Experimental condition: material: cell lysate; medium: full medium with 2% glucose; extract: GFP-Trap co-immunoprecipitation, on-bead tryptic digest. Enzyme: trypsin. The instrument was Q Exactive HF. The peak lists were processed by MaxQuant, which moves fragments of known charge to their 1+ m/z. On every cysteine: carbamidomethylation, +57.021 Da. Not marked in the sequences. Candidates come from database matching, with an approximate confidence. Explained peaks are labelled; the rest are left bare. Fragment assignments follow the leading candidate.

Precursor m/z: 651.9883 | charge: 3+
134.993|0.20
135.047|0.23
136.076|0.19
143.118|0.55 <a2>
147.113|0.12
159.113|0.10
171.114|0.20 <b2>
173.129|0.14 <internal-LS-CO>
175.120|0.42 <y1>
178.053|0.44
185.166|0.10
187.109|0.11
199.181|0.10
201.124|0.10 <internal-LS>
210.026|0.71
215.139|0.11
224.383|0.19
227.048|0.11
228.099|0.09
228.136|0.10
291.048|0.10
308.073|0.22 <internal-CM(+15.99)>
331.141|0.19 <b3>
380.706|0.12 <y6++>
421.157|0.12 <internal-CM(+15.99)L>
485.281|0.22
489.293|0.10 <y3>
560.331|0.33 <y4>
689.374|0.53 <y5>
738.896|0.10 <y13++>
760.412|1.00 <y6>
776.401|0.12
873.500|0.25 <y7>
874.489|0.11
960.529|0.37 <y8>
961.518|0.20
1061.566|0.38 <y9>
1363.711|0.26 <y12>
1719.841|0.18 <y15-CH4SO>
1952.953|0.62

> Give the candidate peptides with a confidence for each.
AVCM(+15.99)LSNTTSIAEAWKR, probability 0.99

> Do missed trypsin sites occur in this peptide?
1 altogether: after K16.

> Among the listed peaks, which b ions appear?
b2 and b3.